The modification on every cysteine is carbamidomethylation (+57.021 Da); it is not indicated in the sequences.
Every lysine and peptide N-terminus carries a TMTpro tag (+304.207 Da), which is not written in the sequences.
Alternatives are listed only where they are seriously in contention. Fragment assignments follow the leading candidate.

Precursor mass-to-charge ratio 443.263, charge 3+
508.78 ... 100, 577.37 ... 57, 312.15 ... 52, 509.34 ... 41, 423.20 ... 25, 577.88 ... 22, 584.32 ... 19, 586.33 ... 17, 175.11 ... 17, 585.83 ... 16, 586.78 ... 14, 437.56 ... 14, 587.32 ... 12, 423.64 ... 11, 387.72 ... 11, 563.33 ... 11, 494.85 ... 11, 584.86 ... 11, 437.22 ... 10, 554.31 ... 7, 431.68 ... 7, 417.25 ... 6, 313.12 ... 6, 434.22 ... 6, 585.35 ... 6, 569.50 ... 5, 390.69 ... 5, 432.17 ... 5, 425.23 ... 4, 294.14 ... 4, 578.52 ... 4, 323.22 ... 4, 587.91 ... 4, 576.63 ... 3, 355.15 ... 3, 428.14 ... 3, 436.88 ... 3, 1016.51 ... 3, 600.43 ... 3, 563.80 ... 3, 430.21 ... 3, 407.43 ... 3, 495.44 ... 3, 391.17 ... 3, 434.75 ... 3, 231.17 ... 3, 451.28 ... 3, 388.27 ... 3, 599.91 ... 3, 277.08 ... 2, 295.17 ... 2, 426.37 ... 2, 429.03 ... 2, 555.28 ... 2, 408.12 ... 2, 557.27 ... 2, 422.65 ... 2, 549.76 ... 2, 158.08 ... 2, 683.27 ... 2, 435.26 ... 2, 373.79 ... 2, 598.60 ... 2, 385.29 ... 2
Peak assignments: 175.11 (y1), 312.15 (y2), 554.31 (y4), 683.27 (y5), 434.22 (y7++), 387.72 (b4++), 1016.51 (b6), 508.78 (b6++), 577.37 (b7++), 158.08 (y1-NH3), 294.14 (y2-H2O), 423.20 (y3-H2O), 437.56 (prec-H2O+++), 555.28 (y4 isotope)
First choice: RLAEIEHR
Match confidence: firm
Other contenders: none close
Mods: only the fixed ones | Formula: C51[13C]7H99N17[15N]2O16 | Matched intensity: 48% | Residues the ladder does not order: L2-A3, I5-E6

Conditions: The sample analysed here came from Streptomyces formicae. Recorded for this sample: material: whole-cell biomass; medium: SFM agar; time: 5 days growth. The digesting enzyme was trypsin. Note that the data were acquired on Orbitrap Eclipse with CID fragmentation. Fragments were measured at unit resolution, so match them within 0.5 m/z.